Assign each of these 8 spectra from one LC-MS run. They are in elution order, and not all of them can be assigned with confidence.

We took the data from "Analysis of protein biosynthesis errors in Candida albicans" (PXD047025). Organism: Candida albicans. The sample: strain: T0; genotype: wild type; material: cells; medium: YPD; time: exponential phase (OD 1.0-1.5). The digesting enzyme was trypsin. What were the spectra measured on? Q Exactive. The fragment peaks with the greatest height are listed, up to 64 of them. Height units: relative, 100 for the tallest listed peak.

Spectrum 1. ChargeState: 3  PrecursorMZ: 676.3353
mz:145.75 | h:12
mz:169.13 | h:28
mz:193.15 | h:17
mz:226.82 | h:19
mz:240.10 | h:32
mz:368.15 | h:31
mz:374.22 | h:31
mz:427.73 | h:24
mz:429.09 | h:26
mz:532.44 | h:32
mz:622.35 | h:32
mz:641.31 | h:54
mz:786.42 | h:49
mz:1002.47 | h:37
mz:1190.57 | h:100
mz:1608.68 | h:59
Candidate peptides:
* QQQQQPVSTSEGQQVAQR - 60%
* none of these - 40%
Observed mass: 2025.984 Da
Fragment assignments: 374.22 y3, 786.42 y7, 1190.57 y11, 641.31 b5, 240.10 b2-NH3, 368.15 b3-NH3

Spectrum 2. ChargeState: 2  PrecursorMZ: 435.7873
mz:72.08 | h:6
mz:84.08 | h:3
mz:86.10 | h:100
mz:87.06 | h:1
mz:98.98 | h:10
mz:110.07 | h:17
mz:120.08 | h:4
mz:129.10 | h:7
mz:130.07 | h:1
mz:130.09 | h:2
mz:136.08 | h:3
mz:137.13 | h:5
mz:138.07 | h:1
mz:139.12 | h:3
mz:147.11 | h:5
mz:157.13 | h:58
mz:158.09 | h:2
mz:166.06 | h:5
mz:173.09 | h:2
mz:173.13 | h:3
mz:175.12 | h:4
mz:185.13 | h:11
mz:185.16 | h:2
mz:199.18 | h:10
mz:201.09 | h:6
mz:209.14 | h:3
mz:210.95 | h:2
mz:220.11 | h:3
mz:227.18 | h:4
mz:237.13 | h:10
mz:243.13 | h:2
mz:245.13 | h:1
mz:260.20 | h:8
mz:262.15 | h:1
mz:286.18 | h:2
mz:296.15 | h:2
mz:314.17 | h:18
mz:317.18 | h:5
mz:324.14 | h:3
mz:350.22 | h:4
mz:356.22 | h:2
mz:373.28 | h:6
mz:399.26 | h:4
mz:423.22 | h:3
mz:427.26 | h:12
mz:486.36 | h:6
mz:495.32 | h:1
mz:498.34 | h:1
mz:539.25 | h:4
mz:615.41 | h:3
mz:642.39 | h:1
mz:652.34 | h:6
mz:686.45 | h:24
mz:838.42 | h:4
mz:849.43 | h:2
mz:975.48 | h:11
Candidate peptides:
* AIAEILLK - 99%
Molecular formula: C41H75N9O11 | Monoisotopic mass: 869.5586 Da | Precursor error: +1.7 ppm | Bond coverage: 6 of 7 | Observed mass: 869.560 Da
Fragment assignments: 147.11 y1, 260.20 y2, 373.28 y3, 486.36 y4, 615.41 y5, 686.45 y6, 185.13 b2, 129.10 y1-H2O, 130.09 y1-NH3, 157.13 a2, 173.09 int(AE-CO), 201.09 int(AE), 243.13 int(EI), 314.17 int(IAE), 356.22 int(EIL), 427.26 int(IAEI), 84.08 imm(K-NH3), 86.10 imm(L/I)
Probable second peptide in the scan: IIVHWLNYSR [z=3] - 175.12 y1, 227.18 b2, 262.15 y2, 539.25 y4, 652.34 y5, 838.42 y6, 975.48 y7

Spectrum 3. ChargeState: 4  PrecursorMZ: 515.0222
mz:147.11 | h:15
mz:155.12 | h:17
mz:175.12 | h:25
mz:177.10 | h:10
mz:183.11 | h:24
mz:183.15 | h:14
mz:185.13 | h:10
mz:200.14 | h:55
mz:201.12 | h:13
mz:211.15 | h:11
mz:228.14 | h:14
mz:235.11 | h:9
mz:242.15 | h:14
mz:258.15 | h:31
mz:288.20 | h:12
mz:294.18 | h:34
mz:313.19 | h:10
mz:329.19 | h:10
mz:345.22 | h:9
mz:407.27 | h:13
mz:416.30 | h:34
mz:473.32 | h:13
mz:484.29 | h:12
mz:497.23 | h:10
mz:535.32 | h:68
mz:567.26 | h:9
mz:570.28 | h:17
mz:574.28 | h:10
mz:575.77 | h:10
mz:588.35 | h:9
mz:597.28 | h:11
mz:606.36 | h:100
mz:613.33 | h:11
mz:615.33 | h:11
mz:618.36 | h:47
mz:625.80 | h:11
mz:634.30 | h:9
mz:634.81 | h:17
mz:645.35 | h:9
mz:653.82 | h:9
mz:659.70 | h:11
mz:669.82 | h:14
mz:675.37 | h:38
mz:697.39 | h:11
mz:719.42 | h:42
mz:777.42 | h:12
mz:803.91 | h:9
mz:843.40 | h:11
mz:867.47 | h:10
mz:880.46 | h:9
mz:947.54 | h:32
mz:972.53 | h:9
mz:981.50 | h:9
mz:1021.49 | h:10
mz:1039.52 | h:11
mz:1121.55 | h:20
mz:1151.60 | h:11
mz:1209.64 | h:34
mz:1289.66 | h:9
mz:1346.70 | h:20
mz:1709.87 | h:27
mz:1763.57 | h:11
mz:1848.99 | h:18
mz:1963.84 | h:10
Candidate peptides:
* EKHDDLNSVTAGALAGALFK - 90%
Molecular formula: C90H145N25O30 | Monoisotopic mass: 2056.0589 Da | Precursor error: +0.4 ppm | Bond coverage: 9 of 19 | Observed mass: 2056.060 Da
Fragment assignments: 147.11 y1, 294.18 y2, 407.27 y3, 535.32 y5, 606.36 y6, 258.15 b2, 570.28 b10++, 634.30 b12++, 669.82 b13++, 597.28 b11-NH3++, 242.15 int(GAL), 313.19 int(AGAL)

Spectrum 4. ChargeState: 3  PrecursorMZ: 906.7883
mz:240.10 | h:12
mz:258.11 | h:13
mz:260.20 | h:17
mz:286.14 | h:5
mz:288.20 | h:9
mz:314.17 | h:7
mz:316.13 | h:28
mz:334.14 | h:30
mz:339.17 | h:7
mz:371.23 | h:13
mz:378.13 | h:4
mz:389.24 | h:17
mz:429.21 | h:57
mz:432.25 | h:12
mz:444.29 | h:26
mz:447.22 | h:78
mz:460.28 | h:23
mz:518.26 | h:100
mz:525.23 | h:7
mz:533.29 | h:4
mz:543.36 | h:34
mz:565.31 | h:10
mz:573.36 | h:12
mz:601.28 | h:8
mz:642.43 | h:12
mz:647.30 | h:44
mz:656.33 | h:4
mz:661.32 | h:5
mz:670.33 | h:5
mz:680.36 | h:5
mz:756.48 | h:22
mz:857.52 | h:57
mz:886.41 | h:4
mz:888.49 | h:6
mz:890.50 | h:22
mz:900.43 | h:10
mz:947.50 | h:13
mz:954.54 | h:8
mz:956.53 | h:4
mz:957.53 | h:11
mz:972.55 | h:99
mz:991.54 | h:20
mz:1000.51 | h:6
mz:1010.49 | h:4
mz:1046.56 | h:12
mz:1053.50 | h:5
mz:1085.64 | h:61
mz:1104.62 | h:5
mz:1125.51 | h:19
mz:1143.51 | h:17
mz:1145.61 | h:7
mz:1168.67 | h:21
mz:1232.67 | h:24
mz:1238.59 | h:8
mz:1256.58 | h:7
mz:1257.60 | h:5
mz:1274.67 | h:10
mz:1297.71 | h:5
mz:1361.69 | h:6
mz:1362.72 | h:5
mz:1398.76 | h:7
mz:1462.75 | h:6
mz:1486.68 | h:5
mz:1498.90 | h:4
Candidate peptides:
* EQVGELKDEDITEM[+15.9949]LDTNVVGVIR - 99%
Molecular formula: C114H192N30O44S | Monoisotopic mass: 2717.3429 Da | Precursor error: +0.0 ppm | Bond coverage: 14 of 23 | Observed mass: 2717.343 Da
Fragment assignments: 288.20 y2, 444.29 y4, 543.36 y5, 642.43 y6, 756.48 y7, 857.52 y8, 972.55 y9, 1085.64 y10, 1232.67 y11, 1361.69 y12, 1462.75 y13, 258.11 b2, 656.33 b6, 1143.51 b10, 1486.68 b13, 954.54 y9-H2O, 1168.67 y11-CH4SO, 1297.71 y12-CH4SO, 1398.76 y13-CH4SO, 240.10 b2-H2O, 339.17 b3-H2O, 525.23 b5-H2O, 1010.49 b9-H2O, 1125.51 b10-H2O, 1238.59 b11-H2O, 670.33 b12-H2O++, 286.14 int(VGE), 371.23 int(ELK), 378.13 int(TEM[+15.9949])

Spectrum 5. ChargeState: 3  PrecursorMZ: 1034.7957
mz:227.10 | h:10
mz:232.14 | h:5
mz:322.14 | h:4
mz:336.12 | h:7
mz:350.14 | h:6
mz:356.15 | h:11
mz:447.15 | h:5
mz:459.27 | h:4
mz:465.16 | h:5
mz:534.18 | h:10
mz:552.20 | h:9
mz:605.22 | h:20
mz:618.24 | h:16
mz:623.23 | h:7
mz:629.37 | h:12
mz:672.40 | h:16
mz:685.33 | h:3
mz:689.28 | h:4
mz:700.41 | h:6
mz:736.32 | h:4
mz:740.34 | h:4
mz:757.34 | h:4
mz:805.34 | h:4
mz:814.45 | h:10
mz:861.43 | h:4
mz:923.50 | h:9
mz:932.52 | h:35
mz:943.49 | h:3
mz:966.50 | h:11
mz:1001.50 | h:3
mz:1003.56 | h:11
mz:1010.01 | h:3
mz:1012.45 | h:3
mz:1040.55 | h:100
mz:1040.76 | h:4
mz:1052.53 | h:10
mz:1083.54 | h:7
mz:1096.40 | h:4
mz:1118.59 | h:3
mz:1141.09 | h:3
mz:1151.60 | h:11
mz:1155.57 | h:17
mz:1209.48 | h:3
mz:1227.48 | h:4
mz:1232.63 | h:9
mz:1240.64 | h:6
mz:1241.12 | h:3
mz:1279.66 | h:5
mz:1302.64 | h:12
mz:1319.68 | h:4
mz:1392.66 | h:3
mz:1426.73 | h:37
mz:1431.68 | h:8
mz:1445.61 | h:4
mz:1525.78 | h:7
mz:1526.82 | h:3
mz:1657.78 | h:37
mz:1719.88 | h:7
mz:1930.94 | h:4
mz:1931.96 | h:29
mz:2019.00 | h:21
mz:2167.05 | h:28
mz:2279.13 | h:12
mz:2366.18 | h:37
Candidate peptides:
* SDNSGGSYGGTMIFAPEEFDPENAGLQVGR - 90%
Molecular formula: C132H196N36O49S | Monoisotopic mass: 3101.3673 Da | Precursor error: -0.6 ppm | Bond coverage: 13 of 29 | Observed mass: 3101.365 Da
Fragment assignments: 232.14 y2, 459.27 y4, 629.37 y6, 700.41 y7, 814.45 y8, 943.49 y9, 1040.55 y10, 1155.57 y11, 1302.64 y12, 1431.68 y13, 1657.78 y15, 605.22 b7, 1227.48 b13, 1445.61 b15, 1096.40 b12-H2O, 1209.48 b13-H2O, 356.15 int(PEE), 618.24 int(PEEFD)
Probable second peptide in the scan: SPWTNVYYPELSSQDVNDAPYPSSILR [z=3] - 672.40 y6, 685.33 b6, 932.52 y8, 1003.56 y9, 1118.59 y10, 1232.63 y11

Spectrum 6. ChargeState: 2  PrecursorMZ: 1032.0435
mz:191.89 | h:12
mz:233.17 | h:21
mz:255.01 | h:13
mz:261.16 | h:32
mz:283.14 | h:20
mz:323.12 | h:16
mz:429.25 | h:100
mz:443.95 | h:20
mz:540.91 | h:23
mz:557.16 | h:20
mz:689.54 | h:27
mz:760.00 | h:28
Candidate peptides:
* LFVENFENSLLSQIPANK - 60%
* none of these - 40%
Observed mass: 2062.072 Da
Fragment assignments: 429.25 y4, 261.16 b2, 233.17 a2, 283.14 int(PAN)

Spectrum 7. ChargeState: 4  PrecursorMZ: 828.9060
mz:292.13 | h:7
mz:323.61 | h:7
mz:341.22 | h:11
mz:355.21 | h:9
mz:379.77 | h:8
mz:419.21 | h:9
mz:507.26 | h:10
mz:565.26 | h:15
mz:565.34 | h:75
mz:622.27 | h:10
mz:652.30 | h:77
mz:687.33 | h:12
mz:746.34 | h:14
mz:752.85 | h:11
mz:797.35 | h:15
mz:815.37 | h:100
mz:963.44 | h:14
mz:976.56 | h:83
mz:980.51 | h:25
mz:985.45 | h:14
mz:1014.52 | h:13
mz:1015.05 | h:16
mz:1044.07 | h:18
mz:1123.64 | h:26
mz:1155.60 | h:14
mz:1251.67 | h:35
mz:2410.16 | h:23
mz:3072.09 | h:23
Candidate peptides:
* HSAIDGAYFGTSFPAMFFQNFPNTVPIHAK - 60%
* none of these - 40%
Observed mass: 3311.595 Da
Fragment assignments: 355.21 y3, 565.34 y5, 976.56 y9, 1123.64 y10, 652.30 b7, 815.37 b8, 797.35 b8-H2O, 752.85 b15-H2O++

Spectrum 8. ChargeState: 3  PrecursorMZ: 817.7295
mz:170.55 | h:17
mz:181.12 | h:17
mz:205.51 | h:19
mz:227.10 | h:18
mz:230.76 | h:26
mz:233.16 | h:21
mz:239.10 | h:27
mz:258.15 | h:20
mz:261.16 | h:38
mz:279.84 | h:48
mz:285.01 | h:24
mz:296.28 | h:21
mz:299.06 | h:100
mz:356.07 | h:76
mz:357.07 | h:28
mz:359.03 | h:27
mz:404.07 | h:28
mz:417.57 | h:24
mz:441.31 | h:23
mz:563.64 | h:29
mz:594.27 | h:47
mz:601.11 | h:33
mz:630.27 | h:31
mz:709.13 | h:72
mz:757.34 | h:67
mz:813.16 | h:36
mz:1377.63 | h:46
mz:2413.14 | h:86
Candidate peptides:
* FIIWTQGAFESLDSVYGSDSTK - 60%
* none of these - 40%
Observed mass: 2450.167 Da
Fragment assignments: 594.27 y6, 757.34 y7, 261.16 b2, 233.16 a2